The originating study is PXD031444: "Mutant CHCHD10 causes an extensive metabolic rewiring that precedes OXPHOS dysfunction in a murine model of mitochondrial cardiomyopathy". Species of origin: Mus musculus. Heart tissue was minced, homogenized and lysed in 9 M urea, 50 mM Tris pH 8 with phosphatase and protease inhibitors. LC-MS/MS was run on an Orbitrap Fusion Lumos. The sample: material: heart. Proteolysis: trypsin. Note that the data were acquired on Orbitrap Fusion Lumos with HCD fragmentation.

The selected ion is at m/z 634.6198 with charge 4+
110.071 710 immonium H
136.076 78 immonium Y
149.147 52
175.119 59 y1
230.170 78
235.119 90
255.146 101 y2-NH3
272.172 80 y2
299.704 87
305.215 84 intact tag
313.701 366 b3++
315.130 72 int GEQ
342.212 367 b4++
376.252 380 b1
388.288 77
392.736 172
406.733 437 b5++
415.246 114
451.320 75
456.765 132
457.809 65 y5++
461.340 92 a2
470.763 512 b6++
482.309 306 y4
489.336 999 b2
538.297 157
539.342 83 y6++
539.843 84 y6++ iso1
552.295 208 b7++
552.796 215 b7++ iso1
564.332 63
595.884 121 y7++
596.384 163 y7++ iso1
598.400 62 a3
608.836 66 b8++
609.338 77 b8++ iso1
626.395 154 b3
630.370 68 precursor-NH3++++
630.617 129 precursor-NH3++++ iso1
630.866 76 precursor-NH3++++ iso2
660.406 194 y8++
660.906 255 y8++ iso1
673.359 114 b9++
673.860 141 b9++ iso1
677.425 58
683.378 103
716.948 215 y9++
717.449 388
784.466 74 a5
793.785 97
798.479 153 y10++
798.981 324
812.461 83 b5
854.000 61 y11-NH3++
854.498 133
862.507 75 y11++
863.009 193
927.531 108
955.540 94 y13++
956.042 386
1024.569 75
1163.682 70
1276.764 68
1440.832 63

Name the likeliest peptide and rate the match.
1) (tmtpro)-ALHGEQYLELYK(tmtpro)PLPR | 0.99

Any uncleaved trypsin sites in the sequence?
Count: 0.

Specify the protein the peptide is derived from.
Peroxisomal multifunctional enzyme type 2 (Hsd17b4, P51660), residues 403 to 418.